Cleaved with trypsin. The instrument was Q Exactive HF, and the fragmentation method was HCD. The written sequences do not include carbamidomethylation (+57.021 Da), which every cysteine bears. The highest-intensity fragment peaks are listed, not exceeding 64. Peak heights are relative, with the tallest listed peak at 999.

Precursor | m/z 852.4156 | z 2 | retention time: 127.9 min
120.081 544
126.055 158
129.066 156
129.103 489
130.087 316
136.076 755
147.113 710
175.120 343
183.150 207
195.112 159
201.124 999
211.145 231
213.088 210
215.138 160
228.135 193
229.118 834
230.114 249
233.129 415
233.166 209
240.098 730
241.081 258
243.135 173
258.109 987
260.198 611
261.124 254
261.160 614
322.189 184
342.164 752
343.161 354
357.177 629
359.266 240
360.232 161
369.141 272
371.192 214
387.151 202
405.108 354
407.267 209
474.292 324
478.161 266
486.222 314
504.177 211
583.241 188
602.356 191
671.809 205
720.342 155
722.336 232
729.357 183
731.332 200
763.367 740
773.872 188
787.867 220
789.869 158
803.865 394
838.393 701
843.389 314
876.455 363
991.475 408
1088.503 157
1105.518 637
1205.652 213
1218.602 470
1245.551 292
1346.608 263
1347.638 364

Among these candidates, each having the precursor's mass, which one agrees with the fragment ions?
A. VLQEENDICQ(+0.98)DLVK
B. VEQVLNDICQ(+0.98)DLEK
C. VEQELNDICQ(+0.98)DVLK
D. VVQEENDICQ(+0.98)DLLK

Choice C (VEQELNDICQ(+0.98)DVLK). The counts of b and y ions that match are 7 for A, 4 for B, 13 for C and 2 for D.

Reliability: 99%
Peak labels: 129.103 (y1-18) | 130.087 (y1-17) | 147.113 (y1) | 201.124 (a2) | 229.118 (b2) | 260.198 (y2) | 343.161 (int LND) | 357.177 (b3) | 359.266 (y3) | 369.141 (int EQE-18) | 371.192 (int QEL) | 387.151 (int EQE) | 405.108 (int CQ(+0.98)D) | 474.292 (y4) | 486.222 (b4) | 504.177 (int CQ(+0.98)DV) | 729.357 (y12-18^2+) | 763.367 (y6) | 876.455 (y7) | 991.475 (y8) | 1088.503 (y9-17) | 1105.518 (y9) | 1218.602 (y10) | 1347.638 (y11)